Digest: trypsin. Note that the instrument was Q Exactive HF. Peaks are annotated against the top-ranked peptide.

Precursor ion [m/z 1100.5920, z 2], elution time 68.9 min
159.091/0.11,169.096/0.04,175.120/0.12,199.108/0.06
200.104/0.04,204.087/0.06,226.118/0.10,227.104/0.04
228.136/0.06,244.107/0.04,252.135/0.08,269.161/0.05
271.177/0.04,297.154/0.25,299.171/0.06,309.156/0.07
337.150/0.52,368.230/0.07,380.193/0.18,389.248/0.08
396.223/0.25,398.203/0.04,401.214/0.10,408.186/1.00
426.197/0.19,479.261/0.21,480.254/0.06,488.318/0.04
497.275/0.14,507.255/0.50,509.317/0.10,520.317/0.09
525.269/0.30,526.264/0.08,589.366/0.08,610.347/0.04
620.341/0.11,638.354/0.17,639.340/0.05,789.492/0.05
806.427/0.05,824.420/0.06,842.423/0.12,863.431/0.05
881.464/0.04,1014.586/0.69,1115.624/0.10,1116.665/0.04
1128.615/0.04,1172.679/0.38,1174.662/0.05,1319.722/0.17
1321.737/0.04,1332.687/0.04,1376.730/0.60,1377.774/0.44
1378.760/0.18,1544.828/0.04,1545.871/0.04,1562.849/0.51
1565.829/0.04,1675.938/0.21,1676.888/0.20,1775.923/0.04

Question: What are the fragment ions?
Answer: 159.091 -> immonium W; 169.096 -> int. PA; 175.120 -> y1; 199.108 -> a2; 200.104 -> int. AGA; 226.118 -> int. PAG; 227.104 -> b2; 228.136 -> int. GAV; 244.107 -> int. WG; 271.177 -> y2-NH3; 297.154 -> int. PAGA; 299.171 -> int. AGAV; 337.150 -> b4-H2O; 389.248 -> y3; 396.223 -> int. PAGAV; 398.203 -> a5; 408.186 -> b5-H2O; 426.197 -> b5; 488.318 -> y4; 497.275 -> a6; 507.255 -> b6-H2O; 525.269 -> b6; 589.366 -> y5; 620.341 -> b7-H2O; 638.354 -> b7; 789.492 -> y7; 806.427 -> b8-H2O; 824.420 -> b8; 863.431 -> b9-H2O; 881.464 -> b9; 1014.586 -> y10; 1115.624 -> y11; 1172.679 -> y12; 1319.722 -> y13; 1376.730 -> y14; 1544.828 -> y15-H2O; 1562.849 -> y15; 1675.938 -> y16

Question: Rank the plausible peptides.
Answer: EPAGAVIWGFGTPGATVTVTLR
Conf.: 99%
Lower-ranked matches: -